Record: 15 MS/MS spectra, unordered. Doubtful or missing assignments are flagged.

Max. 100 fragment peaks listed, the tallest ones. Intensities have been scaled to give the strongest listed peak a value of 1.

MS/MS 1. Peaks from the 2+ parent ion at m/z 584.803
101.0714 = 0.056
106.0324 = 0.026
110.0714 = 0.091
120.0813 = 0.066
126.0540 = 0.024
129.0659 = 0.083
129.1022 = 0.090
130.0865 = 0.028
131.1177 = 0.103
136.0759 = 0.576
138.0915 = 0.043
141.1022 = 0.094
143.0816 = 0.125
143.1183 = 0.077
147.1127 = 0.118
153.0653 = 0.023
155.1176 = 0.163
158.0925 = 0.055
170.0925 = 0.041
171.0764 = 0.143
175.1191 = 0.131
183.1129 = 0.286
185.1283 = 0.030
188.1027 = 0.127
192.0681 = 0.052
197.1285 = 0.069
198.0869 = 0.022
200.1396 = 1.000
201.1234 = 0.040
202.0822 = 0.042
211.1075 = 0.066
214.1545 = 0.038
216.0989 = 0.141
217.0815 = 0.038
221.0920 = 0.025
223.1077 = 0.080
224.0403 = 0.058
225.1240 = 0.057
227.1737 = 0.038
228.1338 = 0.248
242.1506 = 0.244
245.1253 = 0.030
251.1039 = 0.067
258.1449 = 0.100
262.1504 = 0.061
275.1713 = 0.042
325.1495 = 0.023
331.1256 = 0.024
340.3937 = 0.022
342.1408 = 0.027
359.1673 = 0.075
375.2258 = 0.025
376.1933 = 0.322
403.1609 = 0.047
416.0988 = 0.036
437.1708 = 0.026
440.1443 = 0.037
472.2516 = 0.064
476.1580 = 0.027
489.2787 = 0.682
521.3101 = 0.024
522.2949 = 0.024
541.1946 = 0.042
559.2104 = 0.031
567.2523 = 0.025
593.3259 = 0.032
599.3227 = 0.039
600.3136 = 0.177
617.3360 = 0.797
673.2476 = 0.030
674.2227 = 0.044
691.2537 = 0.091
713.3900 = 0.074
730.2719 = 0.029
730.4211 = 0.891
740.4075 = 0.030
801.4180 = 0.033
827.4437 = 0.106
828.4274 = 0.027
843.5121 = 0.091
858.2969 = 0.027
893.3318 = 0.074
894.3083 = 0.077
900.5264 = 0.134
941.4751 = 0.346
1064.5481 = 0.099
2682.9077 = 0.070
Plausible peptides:
1) NLNSFAFVQ[Deamidated]K (65%)
2) another sequence or form (35%)
Identified fragments:
120.0813: Imm-F
129.1022: y1-H2O+
130.0865: y1-NH3+
147.1127: y1+
200.1396: a2+
211.1075: b2-NH3+
228.1338: b2+
258.1449: y2-H2O+
325.1495: b3-NH3+
375.2258: y3+
522.2949: y4+
593.3259: y5+
740.4075: y6+
827.4437: y7+
941.4751: y8+

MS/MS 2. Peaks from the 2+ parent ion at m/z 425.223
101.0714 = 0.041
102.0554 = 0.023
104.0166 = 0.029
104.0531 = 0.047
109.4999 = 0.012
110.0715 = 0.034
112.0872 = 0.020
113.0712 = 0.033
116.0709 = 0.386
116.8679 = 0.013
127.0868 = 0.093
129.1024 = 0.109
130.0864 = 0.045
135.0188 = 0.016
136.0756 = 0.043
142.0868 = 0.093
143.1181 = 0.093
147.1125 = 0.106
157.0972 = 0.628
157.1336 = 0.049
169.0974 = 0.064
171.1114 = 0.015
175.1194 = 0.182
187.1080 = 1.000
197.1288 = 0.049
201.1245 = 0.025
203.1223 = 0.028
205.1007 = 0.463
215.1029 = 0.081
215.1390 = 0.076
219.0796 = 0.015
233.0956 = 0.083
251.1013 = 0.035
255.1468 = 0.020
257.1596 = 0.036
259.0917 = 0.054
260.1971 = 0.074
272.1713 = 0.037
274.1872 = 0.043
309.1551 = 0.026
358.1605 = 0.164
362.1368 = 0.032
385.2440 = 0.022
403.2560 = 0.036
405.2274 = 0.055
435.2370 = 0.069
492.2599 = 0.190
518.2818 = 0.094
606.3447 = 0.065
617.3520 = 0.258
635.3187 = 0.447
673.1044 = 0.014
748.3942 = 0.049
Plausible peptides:
1) TMVDE[Methyl]LK (90%)
Calculated monoisotopic mass: 848.4314 Da | Bond coverage: 6 of 6 | Taxon: Bacillus subtilis
Identified fragments:
104.0531: Imm-M
129.1024: y1-H2O+
130.0864: y1-NH3+
147.1125: y1+
205.1007: a2+
233.0956: b2+
260.1971: y2+
358.1605: VDE[Methyl] internal
385.2440: y3-H2O+
403.2560: y3+
518.2818: y4+
617.3520: y5+
748.3942: y6+

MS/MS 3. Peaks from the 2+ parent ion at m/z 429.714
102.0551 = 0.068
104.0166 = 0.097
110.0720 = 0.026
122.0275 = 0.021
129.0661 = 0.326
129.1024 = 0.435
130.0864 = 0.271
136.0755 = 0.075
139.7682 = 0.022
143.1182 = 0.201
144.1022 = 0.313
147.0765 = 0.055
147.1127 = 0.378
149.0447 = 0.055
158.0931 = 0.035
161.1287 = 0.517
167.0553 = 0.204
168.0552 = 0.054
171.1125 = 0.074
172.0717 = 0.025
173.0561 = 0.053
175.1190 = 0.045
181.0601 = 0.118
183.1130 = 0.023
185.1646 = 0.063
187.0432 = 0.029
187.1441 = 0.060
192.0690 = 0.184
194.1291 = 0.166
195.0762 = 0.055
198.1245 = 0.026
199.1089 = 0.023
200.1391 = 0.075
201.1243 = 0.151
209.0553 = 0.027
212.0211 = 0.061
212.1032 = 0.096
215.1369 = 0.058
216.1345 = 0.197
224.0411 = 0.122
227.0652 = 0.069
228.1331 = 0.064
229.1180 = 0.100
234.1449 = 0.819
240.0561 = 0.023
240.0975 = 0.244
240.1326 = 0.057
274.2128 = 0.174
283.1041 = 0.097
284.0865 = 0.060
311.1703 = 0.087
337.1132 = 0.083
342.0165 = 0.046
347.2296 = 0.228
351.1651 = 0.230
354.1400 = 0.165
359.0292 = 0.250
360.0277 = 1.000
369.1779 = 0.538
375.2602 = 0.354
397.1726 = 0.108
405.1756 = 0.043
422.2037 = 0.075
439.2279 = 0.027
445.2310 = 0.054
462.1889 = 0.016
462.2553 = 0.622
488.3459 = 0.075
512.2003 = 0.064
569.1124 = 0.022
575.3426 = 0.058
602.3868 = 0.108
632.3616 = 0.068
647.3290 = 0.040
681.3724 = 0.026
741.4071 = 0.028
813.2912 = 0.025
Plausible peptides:
1) EN[Ammonia-loss]GIDLSK (75%)
2) another sequence or form (25%)
Identified fragments:
102.0551: a1+
129.1024: y1-H2O+
130.0864: y1-NH3+
147.1127: y1+
209.0553: b2-H2O+
216.1345: y2-H2O+
227.0652: b2+
234.1449: y2+
284.0865: b3+
347.2296: y3+
369.1779: a4+
397.1726: b4+
445.2310: y4-NH3+
462.2553: y4+
512.2003: b5+
575.3426: y5+
632.3616: y6+

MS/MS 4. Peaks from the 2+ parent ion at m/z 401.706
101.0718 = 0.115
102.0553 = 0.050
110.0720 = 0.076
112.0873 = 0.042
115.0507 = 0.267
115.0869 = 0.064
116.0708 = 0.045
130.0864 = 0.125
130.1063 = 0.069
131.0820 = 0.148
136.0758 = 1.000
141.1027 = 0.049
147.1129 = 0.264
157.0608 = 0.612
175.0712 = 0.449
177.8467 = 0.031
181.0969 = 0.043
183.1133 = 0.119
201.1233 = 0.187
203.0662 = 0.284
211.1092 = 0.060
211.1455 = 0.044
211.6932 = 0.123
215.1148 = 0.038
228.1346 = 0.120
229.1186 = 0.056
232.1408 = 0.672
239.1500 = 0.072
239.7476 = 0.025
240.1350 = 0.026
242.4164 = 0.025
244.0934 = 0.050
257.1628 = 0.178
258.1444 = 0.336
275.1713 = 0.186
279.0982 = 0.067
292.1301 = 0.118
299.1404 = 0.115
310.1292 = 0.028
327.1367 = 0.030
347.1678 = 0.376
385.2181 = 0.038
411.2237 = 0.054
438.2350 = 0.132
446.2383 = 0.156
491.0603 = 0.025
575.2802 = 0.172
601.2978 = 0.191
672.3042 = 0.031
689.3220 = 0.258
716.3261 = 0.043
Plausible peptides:
1) INEVN[Deamidated]GR (99%)
Calculated monoisotopic mass: 801.3981 Da | Bond coverage: 5 of 6 | Taxon: Bacillus subtilis
Identified fragments:
102.0553: Imm-E
112.0873: Imm-R-NH3
211.1092: b2-NH3+
215.1148: y2-NH3+
228.1346: b2+
232.1408: y2+
347.1678: y3+
438.2350: b4-H2O+
446.2383: y4+
575.2802: y5+
689.3220: y6+

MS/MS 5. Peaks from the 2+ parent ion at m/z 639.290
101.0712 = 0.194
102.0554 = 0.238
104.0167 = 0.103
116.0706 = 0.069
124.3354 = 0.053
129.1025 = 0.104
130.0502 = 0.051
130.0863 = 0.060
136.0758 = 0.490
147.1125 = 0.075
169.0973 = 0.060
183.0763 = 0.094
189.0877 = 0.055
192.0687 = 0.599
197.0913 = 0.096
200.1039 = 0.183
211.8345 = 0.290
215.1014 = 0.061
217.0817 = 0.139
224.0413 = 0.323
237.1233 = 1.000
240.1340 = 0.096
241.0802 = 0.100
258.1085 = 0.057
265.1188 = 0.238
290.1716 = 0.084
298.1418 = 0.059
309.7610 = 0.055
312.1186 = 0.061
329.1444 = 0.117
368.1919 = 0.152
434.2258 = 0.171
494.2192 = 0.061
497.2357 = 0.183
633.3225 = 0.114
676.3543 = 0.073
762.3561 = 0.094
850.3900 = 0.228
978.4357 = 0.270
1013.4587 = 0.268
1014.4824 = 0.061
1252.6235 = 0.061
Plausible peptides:
1) TYYC[+71.0371]GDITE[+14.0157]K (40%)
2) another sequence or form (60%)
Identified fragments:
129.1025: y1-H2O+
130.0863: y1-NH3+
136.0758: Imm-Y
147.1125: y1+
237.1233: a2+
265.1188: b2+
290.1716: y2+
676.3543: y6+
850.3900: y7+
1013.4587: y8+

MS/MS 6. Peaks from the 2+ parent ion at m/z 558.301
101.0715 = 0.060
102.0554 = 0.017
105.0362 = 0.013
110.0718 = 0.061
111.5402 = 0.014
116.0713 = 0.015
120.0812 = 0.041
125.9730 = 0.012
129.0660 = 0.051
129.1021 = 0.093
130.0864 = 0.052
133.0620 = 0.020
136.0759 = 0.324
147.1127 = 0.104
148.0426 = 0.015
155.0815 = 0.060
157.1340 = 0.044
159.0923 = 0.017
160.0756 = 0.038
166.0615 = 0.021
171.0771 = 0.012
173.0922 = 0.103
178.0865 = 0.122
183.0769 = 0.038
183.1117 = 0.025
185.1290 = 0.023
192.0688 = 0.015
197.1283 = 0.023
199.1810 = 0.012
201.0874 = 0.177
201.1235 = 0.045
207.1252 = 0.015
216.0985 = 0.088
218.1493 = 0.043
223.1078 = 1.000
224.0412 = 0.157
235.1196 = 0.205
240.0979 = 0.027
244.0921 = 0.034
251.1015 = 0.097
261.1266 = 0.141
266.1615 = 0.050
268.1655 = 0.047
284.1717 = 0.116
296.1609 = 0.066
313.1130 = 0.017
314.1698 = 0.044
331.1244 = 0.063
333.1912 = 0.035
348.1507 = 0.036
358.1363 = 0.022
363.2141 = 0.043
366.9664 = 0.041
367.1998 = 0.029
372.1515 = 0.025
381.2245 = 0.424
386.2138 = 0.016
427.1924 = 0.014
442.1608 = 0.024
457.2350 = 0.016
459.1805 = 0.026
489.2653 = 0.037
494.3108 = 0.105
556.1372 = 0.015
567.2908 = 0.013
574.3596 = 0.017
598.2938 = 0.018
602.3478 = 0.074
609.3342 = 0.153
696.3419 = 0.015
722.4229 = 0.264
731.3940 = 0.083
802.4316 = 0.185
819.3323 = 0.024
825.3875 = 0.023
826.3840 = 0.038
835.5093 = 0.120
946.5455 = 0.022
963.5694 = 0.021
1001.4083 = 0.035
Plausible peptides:
1) EAIAELE[Methyl]QAK (85%)
2) another sequence or form (15%)
Calculated monoisotopic mass: 1114.5870 Da | Bond coverage: 7 of 9 | Taxon: Bacillus subtilis
Identified fragments:
101.0715: Imm-Q
102.0554: a1+
129.1021: y1-H2O+
130.0864: y1-NH3+
147.1127: y1+
173.0922: a2+
183.0769: b2-H2O+
201.0874: b2+
201.1235: y2-NH3+
218.1493: y2+
296.1609: b3-H2O+
314.1698: b3+
367.1998: b4-H2O+
489.2653: y4+
602.3478: y5+
731.3940: y6+
802.4316: y7+

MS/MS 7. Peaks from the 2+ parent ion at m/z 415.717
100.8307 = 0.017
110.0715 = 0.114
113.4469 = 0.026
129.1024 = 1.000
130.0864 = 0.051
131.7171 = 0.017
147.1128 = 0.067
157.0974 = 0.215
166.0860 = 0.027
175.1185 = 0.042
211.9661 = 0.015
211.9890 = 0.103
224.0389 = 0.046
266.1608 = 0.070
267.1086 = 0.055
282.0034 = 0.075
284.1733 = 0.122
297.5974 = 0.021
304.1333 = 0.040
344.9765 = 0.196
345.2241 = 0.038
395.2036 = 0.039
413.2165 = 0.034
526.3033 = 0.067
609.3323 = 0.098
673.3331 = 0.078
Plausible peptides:
1) GVM[Oxidation]IEHK with an M+1 precursor (99%)
Calculated monoisotopic mass: 828.4164 Da | Bond coverage: 5 of 6 | Taxon: Bacillus subtilis
Identified fragments:
110.0715: Imm-H
129.1024: a2+
130.0864: y1-NH3+
147.1128: y1+
157.0974: b2+
266.1608: y2-H2O+
267.1086: EH internal
284.1733: y2+
304.1333: b3+
395.2036: y3-H2O+
413.2165: y3+
526.3033: y4+
609.3323: y5-CH4SO+
673.3331: y5+

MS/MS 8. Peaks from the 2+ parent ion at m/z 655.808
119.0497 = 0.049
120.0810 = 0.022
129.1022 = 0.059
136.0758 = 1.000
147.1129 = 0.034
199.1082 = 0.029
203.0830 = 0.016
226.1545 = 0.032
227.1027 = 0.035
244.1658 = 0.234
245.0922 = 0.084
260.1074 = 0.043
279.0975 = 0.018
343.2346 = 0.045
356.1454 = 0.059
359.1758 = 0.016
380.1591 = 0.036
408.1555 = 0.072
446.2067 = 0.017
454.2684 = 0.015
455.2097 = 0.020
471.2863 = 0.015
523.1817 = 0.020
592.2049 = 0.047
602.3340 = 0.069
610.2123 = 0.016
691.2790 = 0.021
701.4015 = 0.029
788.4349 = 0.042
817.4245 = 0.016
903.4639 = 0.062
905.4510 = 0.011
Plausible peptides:
1) FN[Ammonia-loss]YDSVMQVPK (75%)
2) another sequence or form (25%)
Identified fragments:
120.0810: Imm-F
129.1022: y1-H2O+
136.0758: Imm-Y
147.1129: y1+
226.1545: y2-H2O+
244.1658: y2+
245.0922: b2+
260.1074: MQ internal
279.0975: YD internal
343.2346: y3+
359.1758: VMQ internal
380.1591: a3+
408.1555: b3+
446.2067: SVMQ internal
454.2684: y4-NH3+
523.1817: b4+
592.2049: b5-H2O+
602.3340: y5+
610.2123: b5+
691.2790: b6-H2O+
701.4015: y6+
788.4349: y7+
903.4639: y8+

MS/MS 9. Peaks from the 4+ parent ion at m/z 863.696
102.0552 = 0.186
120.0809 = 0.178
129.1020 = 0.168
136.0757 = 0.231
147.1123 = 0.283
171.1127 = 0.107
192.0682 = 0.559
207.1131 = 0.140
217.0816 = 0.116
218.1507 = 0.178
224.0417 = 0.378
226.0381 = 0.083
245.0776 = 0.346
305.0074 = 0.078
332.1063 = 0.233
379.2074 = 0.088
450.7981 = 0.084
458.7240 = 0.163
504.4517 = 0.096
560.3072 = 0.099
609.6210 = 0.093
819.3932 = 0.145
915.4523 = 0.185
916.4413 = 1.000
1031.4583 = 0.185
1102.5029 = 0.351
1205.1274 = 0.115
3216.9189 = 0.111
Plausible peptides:
1) QLHLLTSKPILYVANVSEDEVADPSGN[Deamidated]ENVAK (80%)
2) QLHLLTSKPILYVANVSEDEVADPSGNEN[Deamidated]VAK (10%)
3) another sequence or form (10%)
Localization is not certain.
Taxon: Bacillus subtilis
Identified fragments (first sequence):
102.0552: Imm-E
129.1020: y1-H2O+
136.0757: Imm-Y
147.1123: y1+
171.1127: VA internal
217.0816: SE internal
218.1507: y2+
245.0776: ED internal
379.2074: b3+
458.7240: y9++
560.3072: y5+
819.3932: y8+
916.4413: y9+
1031.4583: y10+
1102.5029: y11+

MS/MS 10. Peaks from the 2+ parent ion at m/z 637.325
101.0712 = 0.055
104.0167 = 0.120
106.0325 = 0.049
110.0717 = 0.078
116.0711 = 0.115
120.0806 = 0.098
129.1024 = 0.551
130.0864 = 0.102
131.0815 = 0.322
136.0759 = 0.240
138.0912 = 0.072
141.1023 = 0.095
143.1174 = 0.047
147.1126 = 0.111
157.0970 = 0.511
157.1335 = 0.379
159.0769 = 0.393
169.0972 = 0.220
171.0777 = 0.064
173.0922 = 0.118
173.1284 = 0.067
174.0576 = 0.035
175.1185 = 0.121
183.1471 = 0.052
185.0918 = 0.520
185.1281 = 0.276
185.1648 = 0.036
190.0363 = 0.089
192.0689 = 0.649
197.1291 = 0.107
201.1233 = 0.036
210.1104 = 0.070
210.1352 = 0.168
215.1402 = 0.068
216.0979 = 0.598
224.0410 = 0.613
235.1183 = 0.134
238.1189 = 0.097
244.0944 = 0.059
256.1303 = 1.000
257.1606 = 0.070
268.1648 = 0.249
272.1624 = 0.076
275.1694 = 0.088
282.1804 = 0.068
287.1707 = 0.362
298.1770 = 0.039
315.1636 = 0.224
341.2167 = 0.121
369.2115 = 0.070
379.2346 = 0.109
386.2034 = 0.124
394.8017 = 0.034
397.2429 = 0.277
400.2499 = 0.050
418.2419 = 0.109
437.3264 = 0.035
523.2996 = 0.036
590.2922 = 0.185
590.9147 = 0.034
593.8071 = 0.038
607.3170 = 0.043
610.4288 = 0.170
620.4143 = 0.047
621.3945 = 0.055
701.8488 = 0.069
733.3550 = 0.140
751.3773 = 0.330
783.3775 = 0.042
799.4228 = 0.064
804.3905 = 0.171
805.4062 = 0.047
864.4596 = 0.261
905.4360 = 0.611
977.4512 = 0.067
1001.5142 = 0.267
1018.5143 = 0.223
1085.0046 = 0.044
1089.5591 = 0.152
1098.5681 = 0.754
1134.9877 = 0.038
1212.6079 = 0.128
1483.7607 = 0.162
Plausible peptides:
1) SPALTAE[Methyl]WEQK (90%)
Calculated monoisotopic mass: 1272.6350 Da | Bond coverage: 9 of 10 | Taxon: Bacillus subtilis
Identified fragments:
101.0712: Imm-Q
129.1024: y1-H2O+
130.0864: y1-NH3+
147.1126: y1+
157.0970: a2+
185.0918: b2+
238.1189: b3-H2O+
256.1303: b3+
257.1606: y2-H2O+
275.1694: y2+
282.1804: PAL internal
341.2167: a4+
369.2115: b4+
386.2034: y3-H2O+
590.2922: y4+
593.8071: y10++
733.3550: y5+
804.3905: y6+
905.4360: y7+
1018.5143: y8+
1089.5591: y9+

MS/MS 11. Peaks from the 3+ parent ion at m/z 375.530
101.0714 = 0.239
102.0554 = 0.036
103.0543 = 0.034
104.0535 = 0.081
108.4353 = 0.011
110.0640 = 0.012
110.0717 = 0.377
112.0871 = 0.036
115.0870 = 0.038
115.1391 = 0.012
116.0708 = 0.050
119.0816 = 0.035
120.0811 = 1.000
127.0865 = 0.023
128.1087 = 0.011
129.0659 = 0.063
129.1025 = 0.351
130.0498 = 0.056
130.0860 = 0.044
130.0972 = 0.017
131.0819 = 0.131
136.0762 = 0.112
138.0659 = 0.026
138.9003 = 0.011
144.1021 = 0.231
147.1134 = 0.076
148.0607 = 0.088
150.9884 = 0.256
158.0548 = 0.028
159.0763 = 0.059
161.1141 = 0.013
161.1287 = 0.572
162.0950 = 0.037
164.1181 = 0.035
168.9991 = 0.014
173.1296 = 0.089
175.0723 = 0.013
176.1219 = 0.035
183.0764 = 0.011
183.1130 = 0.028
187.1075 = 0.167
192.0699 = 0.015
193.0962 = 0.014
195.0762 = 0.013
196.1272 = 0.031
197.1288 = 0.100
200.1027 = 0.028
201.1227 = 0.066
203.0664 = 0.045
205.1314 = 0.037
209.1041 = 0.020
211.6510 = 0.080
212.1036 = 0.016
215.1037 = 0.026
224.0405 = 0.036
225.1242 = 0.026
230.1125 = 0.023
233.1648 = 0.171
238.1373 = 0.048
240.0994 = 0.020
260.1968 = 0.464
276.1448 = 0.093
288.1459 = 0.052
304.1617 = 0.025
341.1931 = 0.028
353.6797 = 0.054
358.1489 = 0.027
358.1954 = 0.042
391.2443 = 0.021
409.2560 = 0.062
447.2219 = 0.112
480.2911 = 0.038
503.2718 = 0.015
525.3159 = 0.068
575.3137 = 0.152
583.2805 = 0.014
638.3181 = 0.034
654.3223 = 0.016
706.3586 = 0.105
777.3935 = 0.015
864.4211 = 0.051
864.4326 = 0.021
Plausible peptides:
1) FISAMKE[Methyl]ER (70%)
2) another sequence or form (30%)
Identified fragments:
102.0554: Imm-E
104.0535: Imm-M
112.0871: Imm-R-NH3
120.0811: Imm-F
233.1648: a2+
304.1617: y2+
353.6797: y5++
447.2219: y3+
575.3137: y4+
706.3586: y5+
777.3935: y6+
864.4211: y7+

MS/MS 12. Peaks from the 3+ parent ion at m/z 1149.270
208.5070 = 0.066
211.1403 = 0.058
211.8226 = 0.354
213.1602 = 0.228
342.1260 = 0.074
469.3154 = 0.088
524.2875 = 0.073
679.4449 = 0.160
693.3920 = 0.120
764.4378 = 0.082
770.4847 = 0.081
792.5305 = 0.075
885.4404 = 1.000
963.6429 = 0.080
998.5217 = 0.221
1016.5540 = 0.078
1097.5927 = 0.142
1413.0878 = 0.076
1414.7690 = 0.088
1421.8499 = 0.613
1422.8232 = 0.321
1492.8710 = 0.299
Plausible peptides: no reliable match

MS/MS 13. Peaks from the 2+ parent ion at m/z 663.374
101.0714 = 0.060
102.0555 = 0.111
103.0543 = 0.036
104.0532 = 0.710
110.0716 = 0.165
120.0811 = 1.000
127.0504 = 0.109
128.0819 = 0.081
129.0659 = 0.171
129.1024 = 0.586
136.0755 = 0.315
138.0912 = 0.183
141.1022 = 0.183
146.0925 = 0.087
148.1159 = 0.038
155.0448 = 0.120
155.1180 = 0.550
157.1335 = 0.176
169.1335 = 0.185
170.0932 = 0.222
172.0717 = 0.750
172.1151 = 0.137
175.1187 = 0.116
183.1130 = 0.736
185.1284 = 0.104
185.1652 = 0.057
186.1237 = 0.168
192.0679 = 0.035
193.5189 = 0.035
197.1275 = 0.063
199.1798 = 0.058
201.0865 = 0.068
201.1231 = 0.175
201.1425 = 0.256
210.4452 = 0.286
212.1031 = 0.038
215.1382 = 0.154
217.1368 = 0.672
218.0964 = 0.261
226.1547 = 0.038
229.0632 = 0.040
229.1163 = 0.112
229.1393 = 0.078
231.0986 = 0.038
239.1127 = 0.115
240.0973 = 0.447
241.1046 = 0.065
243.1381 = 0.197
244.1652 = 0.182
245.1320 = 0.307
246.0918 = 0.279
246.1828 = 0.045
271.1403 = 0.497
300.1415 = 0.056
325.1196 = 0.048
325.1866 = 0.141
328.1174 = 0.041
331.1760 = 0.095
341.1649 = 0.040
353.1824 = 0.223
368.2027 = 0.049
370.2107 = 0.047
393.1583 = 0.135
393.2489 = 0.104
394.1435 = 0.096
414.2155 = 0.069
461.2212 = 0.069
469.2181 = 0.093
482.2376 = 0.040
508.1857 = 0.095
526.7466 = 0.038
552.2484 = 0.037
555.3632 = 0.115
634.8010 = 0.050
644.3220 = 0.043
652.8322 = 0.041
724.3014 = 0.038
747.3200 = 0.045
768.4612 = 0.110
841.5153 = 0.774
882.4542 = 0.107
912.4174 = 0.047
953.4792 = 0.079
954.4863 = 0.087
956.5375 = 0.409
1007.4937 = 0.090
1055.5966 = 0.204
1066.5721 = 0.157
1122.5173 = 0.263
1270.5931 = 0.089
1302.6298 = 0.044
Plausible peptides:
1) GNVVDPVTLIE[Methyl]R (35%)
2) another sequence or form (65%)
Identified fragments:
155.0448: b2-NH3+
172.0717: b2+
175.1187: y1+
271.1403: b3+
353.1824: b4-NH3+
370.2107: b4+
841.5153: y7+
956.5375: y8+

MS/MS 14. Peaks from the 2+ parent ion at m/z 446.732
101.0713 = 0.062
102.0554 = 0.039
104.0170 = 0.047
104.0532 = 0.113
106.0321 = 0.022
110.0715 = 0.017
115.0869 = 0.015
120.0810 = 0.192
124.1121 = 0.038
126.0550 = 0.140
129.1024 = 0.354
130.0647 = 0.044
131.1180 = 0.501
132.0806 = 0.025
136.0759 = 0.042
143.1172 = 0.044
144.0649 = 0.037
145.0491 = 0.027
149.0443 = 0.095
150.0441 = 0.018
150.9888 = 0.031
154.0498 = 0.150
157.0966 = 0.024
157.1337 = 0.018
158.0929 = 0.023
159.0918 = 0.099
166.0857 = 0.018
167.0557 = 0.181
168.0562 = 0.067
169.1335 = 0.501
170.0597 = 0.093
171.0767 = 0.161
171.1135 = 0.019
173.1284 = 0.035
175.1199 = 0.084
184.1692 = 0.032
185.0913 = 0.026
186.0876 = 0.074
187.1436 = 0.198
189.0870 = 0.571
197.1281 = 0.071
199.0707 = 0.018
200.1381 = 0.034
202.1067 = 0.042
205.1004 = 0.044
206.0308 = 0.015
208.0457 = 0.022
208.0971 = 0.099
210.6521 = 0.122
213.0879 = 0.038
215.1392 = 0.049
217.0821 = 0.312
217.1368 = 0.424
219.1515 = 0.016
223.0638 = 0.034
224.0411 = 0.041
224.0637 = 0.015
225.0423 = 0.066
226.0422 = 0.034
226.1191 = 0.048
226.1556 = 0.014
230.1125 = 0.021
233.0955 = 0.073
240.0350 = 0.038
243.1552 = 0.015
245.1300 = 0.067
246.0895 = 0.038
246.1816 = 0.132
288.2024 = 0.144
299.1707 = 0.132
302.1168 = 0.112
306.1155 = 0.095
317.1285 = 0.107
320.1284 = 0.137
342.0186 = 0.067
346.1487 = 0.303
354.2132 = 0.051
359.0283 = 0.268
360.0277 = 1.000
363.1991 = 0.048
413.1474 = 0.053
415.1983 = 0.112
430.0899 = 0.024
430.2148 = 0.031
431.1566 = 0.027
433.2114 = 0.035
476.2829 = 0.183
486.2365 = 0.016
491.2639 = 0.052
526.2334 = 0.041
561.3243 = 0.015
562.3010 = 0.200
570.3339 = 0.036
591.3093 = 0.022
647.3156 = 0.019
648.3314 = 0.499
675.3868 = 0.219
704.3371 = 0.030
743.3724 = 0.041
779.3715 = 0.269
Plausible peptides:
1) IMGDITSR (90%)
Calculated monoisotopic mass: 891.4484 Da | Bond coverage: 6 of 7 | Taxon: Bacillus subtilis
Identified fragments:
104.0532: Imm-M
158.0929: y1-NH3+
175.1199: y1+
217.1368: a2+
245.1300: b2+
363.1991: y3+
476.2829: y4+
591.3093: y5+
648.3314: y6+
779.3715: y7+

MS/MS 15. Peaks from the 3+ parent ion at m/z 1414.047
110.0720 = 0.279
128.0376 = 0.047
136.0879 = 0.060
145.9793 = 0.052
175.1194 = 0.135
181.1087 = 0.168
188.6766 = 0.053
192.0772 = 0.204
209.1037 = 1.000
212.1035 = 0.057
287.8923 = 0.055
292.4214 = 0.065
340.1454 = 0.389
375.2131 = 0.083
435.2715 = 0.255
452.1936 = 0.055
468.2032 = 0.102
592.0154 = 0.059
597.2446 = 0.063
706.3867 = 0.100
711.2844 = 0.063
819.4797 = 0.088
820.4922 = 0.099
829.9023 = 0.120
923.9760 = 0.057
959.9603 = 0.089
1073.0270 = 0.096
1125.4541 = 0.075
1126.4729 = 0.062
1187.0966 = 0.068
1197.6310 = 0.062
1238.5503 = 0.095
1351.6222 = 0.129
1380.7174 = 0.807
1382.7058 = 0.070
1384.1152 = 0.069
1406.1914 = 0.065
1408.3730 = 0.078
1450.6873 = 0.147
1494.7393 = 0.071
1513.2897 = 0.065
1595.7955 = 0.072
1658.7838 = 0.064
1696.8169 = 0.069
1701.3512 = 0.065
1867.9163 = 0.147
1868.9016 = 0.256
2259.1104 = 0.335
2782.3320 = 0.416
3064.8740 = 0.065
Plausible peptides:
1) AHMQENGIDEIIVHAPYIINIGNTTNPSTFELGVDFLR with an M+1 precursor (95%)
Calculated monoisotopic mass: 4238.1106 Da | Bond coverage: 21 of 37 | Taxon: Bacillus subtilis
Identified fragments:
110.0720: Imm-H
175.1194: y1+
181.1087: a2+
209.1037: b2+
212.1035: NP internal
340.1454: b3+
435.2715: y3+
468.2032: b4+
597.2446: b5+
706.3867: y6+
711.2844: b6+
819.4797: y7+
829.9023: b15++
959.9603: b17++
1073.0270: b19++
1125.4541: b10+
1238.5503: b11+
1351.6222: b12+
1380.7174: y12+
1450.6873: b13+
1494.7393: y13+
1595.7955: y14+
1658.7838: b15+
1867.9163: y17+
2259.1104: b20+

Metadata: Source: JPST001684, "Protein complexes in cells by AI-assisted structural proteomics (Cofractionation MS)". The sample was sourced from Bacillus subtilis subsp. subtilis str. 168. The protease here was trypsin. Analysis was carried out on Q Exactive.